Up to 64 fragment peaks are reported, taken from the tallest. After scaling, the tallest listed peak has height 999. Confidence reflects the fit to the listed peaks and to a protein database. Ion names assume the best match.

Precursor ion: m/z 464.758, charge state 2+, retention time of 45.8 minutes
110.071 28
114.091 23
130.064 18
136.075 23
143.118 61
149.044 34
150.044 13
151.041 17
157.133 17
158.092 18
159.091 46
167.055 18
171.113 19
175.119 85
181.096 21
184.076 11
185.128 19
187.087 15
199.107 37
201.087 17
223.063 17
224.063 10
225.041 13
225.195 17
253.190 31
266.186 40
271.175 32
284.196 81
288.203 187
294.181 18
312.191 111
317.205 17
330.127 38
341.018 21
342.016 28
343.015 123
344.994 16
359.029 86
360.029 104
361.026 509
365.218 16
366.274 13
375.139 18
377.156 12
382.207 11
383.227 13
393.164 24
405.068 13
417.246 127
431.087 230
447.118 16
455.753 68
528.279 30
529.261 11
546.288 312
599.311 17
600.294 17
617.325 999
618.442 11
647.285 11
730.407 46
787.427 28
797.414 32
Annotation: a1 = 114.091 | int(LA-CO) = 157.133 | y1-NH3 = 158.092 | a2 = 171.113 | y1 = 175.119 | b2-H2O = 181.096 | int(LA) = 185.128 | b2 = 199.107 | int(AE) = 201.087 | y2-NH3 = 271.175 | a3 = 284.196 | y2 = 288.203 | b3-H2O = 294.181 | b3 = 312.191 | int(AEE) = 330.127 | b4-H2O = 365.218 | b4 = 383.227 | y3 = 417.246 | precursor-H2O++ = 455.753 | y4-H2O = 528.279 | y4-NH3 = 529.261 | y4 = 546.288 | y5-H2O = 599.311 | y5-NH3 = 600.294 | y5 = 617.325 | y6 = 730.407 | y7 = 787.427
Call: [Formyl]-IGLAEEIR
Assignment confidence: 90%
Chemical formula: C40H69N11O14 | Theoretical neutral mass: 927.5025 Da | Explained intensity: 59% | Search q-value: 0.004 | Source protein: Acetyl-CoA carboxylase 1 (Acaca, Q5SWU9) | Protein positions: 1723-1730 | Protein's organism: Mus musculus | Residues the ladder does not order: none

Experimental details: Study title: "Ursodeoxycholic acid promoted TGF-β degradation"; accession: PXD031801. The biological source of the sample is Mus musculus. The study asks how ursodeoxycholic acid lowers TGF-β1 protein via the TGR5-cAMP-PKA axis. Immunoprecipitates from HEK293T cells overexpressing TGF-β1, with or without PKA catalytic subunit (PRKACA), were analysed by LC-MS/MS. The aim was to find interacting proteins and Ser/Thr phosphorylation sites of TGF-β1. Sample details: strain: HEK293T; material: immunoprecipitate from cells. Digestion protease: trypsin. Fragmentation was carried out by HCD, with Orbitrap Fusion Lumos as the instrument.